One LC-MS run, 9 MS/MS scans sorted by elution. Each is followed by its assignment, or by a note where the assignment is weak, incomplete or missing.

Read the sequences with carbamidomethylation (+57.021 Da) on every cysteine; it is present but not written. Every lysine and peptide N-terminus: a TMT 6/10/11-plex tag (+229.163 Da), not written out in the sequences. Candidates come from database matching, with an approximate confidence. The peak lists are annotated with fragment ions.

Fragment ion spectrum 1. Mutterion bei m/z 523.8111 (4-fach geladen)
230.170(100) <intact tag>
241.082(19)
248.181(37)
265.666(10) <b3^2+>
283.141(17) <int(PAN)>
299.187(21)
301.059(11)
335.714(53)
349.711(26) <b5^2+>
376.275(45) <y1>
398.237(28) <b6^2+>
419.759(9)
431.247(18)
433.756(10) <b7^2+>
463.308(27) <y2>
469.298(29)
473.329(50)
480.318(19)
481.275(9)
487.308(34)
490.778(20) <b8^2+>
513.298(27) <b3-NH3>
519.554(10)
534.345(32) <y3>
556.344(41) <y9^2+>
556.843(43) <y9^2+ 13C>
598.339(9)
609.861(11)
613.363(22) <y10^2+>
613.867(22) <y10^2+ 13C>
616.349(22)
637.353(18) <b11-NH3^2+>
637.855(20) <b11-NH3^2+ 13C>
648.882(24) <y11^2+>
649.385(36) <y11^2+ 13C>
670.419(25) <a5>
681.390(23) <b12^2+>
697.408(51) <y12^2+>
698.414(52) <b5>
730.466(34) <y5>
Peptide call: RGSPAPANPGRAPVASK isolated at M+1
Conf.: 99%
Elemental formula: C85[13C]8H157N27[15N]2O25 | From protein: Ribosomal protein S6 kinase alpha-4 (RPS6KA4, O75676) | Protein's organism: Homo sapiens

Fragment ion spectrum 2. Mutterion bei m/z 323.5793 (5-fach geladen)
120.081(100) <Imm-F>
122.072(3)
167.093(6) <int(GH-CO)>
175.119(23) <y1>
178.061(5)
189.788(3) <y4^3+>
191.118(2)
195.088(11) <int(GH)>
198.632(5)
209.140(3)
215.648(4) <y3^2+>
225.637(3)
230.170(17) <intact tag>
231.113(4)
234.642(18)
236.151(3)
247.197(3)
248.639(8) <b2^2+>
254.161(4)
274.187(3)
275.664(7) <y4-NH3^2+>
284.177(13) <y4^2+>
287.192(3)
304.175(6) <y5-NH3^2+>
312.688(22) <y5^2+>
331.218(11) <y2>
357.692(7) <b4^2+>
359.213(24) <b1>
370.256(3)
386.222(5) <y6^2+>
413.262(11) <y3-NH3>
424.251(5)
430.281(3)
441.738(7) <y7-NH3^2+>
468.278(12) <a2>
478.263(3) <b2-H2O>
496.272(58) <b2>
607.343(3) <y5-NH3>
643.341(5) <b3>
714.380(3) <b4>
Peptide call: EHFAQFGHVRR isolated at M+1
Conf.: 99%
Elemental formula: C70[13C]4H110N23[15N]O17 | From protein: SRA stem-loop-interacting RNA-binding protein, mitochondrial (SLIRP, Q9GZT3) | Protein's organism: Homo sapiens

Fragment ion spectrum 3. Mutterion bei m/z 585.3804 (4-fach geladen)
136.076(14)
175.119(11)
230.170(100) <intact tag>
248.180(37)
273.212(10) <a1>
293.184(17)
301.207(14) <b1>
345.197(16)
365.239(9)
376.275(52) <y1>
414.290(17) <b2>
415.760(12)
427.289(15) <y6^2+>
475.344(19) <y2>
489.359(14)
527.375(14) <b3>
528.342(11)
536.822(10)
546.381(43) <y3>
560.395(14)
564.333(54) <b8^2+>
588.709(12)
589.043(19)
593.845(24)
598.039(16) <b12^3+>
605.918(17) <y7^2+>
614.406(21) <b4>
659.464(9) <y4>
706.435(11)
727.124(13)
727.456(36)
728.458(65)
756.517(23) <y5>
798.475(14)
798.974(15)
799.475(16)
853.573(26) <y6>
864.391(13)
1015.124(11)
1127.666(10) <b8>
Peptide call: AILSIREDKPPLAVK isolated at M+1
Conf.: 90%
Elemental formula: C99[13C]12H192N23[15N]3O27 | From protein: Plexin-D1 (PLXND1, Q9Y4D7) | Protein's organism: Homo sapiens

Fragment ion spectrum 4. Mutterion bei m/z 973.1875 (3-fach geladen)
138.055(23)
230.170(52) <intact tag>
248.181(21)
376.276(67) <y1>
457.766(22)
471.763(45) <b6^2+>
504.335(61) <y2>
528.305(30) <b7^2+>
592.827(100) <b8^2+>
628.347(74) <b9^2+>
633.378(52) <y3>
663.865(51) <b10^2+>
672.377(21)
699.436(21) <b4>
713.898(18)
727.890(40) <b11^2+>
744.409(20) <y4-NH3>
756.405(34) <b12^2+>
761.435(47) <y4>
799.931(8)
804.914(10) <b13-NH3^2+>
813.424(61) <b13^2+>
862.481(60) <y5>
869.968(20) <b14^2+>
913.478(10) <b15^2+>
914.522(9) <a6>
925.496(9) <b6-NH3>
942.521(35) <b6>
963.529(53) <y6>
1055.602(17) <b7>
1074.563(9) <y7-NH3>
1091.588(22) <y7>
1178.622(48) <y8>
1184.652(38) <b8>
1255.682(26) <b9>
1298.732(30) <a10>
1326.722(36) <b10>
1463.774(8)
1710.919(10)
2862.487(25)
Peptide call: RALENELEAAQGNLSQTTQEQK isolated at M+1
Conf.: 99%
Elemental formula: C116[13C]8H208N34[15N]2O44 | From protein: Cingulin-like protein 1 (CGNL1, Q0VF96) | Protein's organism: Homo sapiens

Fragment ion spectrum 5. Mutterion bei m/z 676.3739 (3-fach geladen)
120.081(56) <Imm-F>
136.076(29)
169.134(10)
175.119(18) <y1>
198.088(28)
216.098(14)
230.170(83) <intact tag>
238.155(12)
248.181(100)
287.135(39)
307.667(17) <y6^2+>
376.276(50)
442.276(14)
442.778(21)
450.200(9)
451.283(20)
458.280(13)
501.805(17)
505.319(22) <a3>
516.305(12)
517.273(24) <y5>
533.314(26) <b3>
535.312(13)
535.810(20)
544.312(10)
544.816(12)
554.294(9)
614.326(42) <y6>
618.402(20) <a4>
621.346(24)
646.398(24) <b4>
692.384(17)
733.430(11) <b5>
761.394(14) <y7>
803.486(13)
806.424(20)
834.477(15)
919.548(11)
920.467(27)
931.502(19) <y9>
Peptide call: TTTLSM[Oxidation]LTGLFPPTSGR isolated at M+2
Conf.: 90%
Elemental formula: C86[13C]4H150N21[15N]O28S | From protein: Phospholipid-transporting ATPase ABCA3 (ABCA3, Q99758) | Protein's organism: Homo sapiens

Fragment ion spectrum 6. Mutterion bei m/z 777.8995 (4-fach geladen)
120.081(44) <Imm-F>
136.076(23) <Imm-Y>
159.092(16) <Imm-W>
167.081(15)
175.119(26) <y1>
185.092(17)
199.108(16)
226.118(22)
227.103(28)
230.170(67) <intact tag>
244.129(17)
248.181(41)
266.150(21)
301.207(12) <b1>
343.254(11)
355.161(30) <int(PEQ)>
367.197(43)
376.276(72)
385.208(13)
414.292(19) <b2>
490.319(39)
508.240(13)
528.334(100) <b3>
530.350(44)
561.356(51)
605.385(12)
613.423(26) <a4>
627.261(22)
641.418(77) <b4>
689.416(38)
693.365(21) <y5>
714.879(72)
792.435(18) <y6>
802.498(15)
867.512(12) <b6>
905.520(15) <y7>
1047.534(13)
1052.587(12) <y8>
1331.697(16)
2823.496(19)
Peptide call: ALNIPEQLPQWDM[Oxidation]CNFLVNLQYR isolated at M+1
Conf.: 70%
Alternative assignments: ALNIPEQLP[Oxidation]QWDMCNFLVNLQYR isolated at M+1, probability 10%
Too few site-determining ions to place the modification firmly.

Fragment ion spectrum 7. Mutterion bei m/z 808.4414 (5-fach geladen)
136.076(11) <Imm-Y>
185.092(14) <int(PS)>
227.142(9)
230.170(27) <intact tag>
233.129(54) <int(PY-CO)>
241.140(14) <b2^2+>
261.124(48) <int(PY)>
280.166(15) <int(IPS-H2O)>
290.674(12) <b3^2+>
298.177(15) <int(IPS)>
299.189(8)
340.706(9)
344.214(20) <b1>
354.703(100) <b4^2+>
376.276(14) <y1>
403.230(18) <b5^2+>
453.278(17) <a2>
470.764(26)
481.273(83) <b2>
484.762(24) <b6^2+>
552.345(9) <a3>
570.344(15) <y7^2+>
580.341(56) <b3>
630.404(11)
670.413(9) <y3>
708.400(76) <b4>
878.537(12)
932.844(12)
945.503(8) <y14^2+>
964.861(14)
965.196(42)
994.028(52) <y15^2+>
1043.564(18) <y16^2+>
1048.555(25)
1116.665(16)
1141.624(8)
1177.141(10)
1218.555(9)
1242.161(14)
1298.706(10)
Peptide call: NHVQPYIPSILEALM[Oxidation]VPTSQGFTEVRDVFFK isolated at M+1
Conf.: 75%
Alternative assignments: NHVQPYIP[Oxidation]SILEALMVPTSQGFTEVRDVFFK isolated at M+1, probability 10%
Too few site-determining ions to place the modification firmly.
From protein: Protein Niban 2 (NIBAN2, Q96TA1) | Protein's organism: Homo sapiens

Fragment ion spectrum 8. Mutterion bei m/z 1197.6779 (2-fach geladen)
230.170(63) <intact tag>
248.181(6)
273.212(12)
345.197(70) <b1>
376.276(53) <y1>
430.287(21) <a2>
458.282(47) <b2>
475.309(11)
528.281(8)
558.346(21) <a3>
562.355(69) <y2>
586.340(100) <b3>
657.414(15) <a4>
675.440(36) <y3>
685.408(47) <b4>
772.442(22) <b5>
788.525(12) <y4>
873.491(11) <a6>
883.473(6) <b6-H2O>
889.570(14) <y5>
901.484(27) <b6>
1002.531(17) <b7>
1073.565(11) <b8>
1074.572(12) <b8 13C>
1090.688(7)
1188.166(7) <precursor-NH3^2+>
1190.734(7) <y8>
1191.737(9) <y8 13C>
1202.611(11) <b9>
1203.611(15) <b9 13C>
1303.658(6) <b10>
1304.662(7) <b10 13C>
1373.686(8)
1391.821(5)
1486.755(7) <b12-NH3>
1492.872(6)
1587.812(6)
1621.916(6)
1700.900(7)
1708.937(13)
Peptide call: DLQVSETAETSLTLLWK isolated at M+2
Conf.: 99%
Elemental formula: C102[13C]8H180N22[15N]2O34 | From protein: Tenascin (TNC, P24821) | Protein's organism: Homo sapiens

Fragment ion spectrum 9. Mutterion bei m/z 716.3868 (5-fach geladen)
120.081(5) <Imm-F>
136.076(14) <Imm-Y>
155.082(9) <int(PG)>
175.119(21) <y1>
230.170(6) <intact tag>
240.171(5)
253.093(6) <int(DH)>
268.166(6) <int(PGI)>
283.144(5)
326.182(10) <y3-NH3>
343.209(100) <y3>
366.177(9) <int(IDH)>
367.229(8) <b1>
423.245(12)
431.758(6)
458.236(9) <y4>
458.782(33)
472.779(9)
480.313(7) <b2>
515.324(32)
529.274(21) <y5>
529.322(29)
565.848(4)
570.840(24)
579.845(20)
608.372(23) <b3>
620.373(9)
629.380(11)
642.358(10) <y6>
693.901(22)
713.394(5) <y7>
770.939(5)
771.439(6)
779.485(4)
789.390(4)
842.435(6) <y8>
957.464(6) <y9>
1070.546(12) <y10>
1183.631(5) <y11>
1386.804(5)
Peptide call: HLQP[Oxidation]GMVLTVEPGIYFIDHLLDEALADPAR isolated at M+2
Conf.: 35%
Alternative assignments: HLQPGMVLTVEP[Oxidation]GIYFIDHLLDEALADPAR isolated at M+2, probability 30%; HLQPGM[Oxidation]VLTVEPGIYFIDHLLDEALADPAR isolated at M+2, probability 25%
Too few site-determining ions to place the modification firmly.
From protein: Xaa-Pro dipeptidase (PEPD, P12955) | Protein's organism: Homo sapiens

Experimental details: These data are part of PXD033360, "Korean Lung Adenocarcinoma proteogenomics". Sample from Homo sapiens. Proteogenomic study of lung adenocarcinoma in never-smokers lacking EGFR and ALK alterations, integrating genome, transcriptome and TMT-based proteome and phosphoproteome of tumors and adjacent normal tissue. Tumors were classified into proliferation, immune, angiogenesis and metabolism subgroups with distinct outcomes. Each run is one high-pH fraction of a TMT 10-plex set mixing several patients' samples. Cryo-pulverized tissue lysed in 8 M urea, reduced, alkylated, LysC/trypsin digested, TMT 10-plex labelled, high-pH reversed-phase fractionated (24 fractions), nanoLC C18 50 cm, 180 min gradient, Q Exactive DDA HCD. Sample details: material: lung tissue; clinical group: never-smoker lung adenocarcinoma without EGFR or ALK alteration; extract: tryptic peptides, high-pH reversed-phase fraction, global proteome; fraction: 24. Proteolytic enzyme: trypsin. The spectra come from Q Exactive, and fragmentation was by HCD.